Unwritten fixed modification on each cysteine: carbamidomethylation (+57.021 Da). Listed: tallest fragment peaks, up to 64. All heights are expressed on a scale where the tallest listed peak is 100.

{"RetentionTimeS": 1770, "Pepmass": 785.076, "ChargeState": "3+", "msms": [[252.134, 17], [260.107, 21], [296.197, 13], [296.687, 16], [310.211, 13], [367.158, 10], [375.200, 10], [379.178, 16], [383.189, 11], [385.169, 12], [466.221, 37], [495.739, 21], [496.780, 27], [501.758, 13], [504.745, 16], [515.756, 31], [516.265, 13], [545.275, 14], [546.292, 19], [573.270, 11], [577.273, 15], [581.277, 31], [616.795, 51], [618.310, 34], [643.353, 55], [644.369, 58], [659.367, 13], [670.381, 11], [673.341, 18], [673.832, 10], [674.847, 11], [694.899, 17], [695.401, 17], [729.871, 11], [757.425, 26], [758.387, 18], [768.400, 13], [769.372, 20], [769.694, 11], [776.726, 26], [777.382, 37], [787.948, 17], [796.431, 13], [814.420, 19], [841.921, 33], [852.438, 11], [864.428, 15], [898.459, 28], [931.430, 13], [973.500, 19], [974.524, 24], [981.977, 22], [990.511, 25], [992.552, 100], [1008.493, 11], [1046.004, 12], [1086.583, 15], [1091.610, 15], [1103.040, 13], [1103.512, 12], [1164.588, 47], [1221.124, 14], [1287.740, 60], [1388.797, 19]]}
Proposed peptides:
1. AMGFDTGVSVTPVVPVHIGDQVK 0.90
Modified residues: none; Theoretical neutral mass: 2352.2148 Da; Intensity explained: 34%; Cleavages seen: 10 of 22; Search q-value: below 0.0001
Interpreted peaks: 260.107 b3; 296.197 int(PVV); 496.780 y9 2+; 546.292 y5; 644.369 y12 2+; 659.367 y6; 694.899 y13 2+; 695.401 y13 2+ isotope; 787.948 y15 2+; 796.431 y7; 974.524 y9-H2O; 990.511 b20 2+; 992.552 y9; 1046.004 b21-NH3 2+; 1091.610 y10; 1287.740 y12; 1388.797 y13

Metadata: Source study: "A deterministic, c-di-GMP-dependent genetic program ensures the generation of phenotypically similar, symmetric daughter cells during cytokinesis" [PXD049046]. The biological source of the sample is Myxococcus xanthus. Cells with biotin 100 µM and cephalexin 35 µg/ml for 4 h; RIPA lysis, streptavidin bead enrichment, on-bead trypsin digest, C18 desalting; nanoLC C18 40 min gradient, Orbitrap Exploris 480, data-dependent acquisition. The sample: material: cells; treatment: biotin 100 µM and cephalexin 35 µg/ml; time: 4 h; medium: 1% CTT liquid medium; extract: streptavidin enrichment of biotinylated proteins, on-bead tryptic digest. The digestion used trypsin. The spectra come from Orbitrap Exploris 480, and fragmentation was by HCD.